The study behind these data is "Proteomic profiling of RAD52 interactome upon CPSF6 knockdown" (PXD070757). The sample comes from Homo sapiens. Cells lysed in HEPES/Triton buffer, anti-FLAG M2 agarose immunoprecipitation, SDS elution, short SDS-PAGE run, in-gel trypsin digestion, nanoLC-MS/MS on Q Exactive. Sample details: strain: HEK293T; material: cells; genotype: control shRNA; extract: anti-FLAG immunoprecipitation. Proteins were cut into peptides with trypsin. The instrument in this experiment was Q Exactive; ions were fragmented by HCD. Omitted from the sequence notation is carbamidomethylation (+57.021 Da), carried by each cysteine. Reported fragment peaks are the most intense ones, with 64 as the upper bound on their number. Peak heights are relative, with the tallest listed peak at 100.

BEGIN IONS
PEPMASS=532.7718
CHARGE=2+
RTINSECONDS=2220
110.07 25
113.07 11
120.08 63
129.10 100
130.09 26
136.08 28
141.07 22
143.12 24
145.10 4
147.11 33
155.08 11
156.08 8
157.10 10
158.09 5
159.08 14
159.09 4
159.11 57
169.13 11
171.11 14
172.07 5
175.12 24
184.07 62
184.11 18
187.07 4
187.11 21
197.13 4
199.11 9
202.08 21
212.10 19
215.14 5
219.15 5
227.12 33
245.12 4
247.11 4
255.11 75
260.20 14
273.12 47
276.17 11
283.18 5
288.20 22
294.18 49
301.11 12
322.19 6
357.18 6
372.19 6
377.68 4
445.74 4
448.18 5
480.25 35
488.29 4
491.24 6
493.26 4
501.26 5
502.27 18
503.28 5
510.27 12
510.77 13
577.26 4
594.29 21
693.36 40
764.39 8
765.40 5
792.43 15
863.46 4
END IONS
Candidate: [Carbamyl]-GTAVVNGEFK (prob. 0.85)
Elemental formula: C46H73N13O16
Calculated mass: 1063.5298 Da
Intensity explained: 56%
Bonds covered: 6 of 9
Taxon: Homo sapiens
Measured neutral mass: 1063.529 Da
Peaks accounted for:
* 147.11 = y1
* 294.18 = y2
* 594.29 = y5
* 693.36 = y6
* 792.43 = y7
* 863.46 = y8
* 202.08 = b2
* 273.12 = b3
* 372.19 = b4
* 129.10 = y1-H2O
* 130.09 = y1-NH3
* 276.17 = y2-H2O
* 577.26 = y5-NH3
* 184.07 = b2-H2O
* 255.11 = b3-H2O
* 245.12 = a3
* 143.12 = internal-AV-CO
* 159.08 = internal-GE-CO
* 171.11 = internal-AV
* 172.07 = internal-NG
* 187.07 = internal-GE
* 301.11 = internal-NGE
* 448.18 = internal-NGEF
* 120.08 = imm(F)